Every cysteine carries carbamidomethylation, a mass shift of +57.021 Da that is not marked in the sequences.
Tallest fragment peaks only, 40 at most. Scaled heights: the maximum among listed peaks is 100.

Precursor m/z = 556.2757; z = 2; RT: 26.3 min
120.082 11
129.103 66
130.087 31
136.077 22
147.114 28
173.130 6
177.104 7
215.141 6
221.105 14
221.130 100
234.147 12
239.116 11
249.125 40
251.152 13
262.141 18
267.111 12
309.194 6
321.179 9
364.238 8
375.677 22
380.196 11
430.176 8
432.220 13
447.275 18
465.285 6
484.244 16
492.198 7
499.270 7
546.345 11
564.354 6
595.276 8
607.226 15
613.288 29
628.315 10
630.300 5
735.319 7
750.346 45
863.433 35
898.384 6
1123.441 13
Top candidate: TFLHEYSSK
Certainty: high
Chemical formula: C51H74N12O16
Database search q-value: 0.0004
Source protein: Trafficking protein particle complex subunit 8 (LOC113496471, A0A7E5VT83)
Protein's organism: Trichoplusia ni
Neutral mass: 1110.537 Da
Order not shown by the fragments: T1-F2
Labelled peaks:
| m/z | ion |
|---|---|
| 120.082 | imm F |
| 129.103 | y1-18 |
| 130.087 | y1-17 |
| 136.077 | imm Y |
| 147.114 | y1 |
| 221.130 | a2 |
| 234.147 | y2 |
| 239.116 | internal HE-28 |
| 249.125 | b2 |
| 251.152 | internal LH |
| 267.111 | internal HE |
| 321.179 | y3 |
| 375.677 | y6^2+ |
| 380.196 | internal LHE |
| 430.176 | internal HEY |
| 432.220 | y7^2+ |
| 484.244 | y4 |
| 499.270 | b4 |
| 595.276 | y5-18 |
| 613.288 | y5 |
| 628.315 | b5 |
| 750.346 | y6 |
| 863.433 | y7 |

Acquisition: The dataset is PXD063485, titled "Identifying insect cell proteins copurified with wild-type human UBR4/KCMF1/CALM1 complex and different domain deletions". Sample origin: Trichoplusia ni. The sample: strain: High Five cells; material: purified recombinant human UBR4/KCMF1/CALM1 complex with copurified insect proteins; extract: HisTrap affinity and size-exclusion purification. The enzyme used for digestion was trypsin. Instrument used: Orbitrap Exploris 480. Fragmentation used: HCD.